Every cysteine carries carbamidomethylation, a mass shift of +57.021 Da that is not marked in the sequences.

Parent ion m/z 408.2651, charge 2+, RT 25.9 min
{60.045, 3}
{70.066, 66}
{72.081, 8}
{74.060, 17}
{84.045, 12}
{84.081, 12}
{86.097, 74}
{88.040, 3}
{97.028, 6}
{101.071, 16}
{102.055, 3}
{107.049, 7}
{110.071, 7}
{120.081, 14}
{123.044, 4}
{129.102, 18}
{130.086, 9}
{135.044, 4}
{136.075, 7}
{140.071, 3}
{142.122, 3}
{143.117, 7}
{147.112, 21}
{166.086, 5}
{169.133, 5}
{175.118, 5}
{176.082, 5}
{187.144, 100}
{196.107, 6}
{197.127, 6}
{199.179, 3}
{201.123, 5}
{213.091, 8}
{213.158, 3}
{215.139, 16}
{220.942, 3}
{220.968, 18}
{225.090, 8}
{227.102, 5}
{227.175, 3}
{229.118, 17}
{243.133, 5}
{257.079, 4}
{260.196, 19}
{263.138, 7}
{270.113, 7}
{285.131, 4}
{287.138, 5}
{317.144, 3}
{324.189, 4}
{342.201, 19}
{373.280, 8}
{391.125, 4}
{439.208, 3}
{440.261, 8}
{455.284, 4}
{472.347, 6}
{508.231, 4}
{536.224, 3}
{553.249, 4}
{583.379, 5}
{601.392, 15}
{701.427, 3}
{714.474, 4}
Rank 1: TLEVLLK [near certain]
Mods: none
Calculated mass: 814.5164 Da
Error: -0.9 ppm
Matched intensity: 60%
Cleavages seen: 6 of 6
Taxon: Plasmodium falciparum
Peaks accounted for: 147.112 = y1 +K | 260.196 = y2 +L | 373.280 = y3 +L | 472.347 = y4 +V | 601.392 = y5 +E | 714.474 = y6 +L | 215.139 = b2 +TL | 129.102 = y1-H2O | 130.086 = y1-NH3 | 583.379 = y5-H2O | 197.127 = b2-H2O | 74.060 = a1 | 187.144 = a2 | 199.179 = internal LL-CO | 201.123 = internal EV-CO | 213.158 = internal VL | 227.175 = internal LL | 229.118 = internal EV | 243.133 = internal LE | 324.189 = internal LEV-H2O | 342.201 = internal LEV | 455.284 = internal LEVL | 72.081 = V immonium | 84.045 = E-H2O immonium | 84.081 = K-NH3 immonium | 86.097 = L/I immonium | 102.055 = E immonium

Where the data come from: The sample originates from Plasmodium falciparum 3D7. Recorded for this sample: treatment: Myc-Trap immunoprecipitation; extract: anti-Myc immunoprecipitate eluate. Digested with trypsin. Instrument: Q Exactive HF; fragmentation: HCD.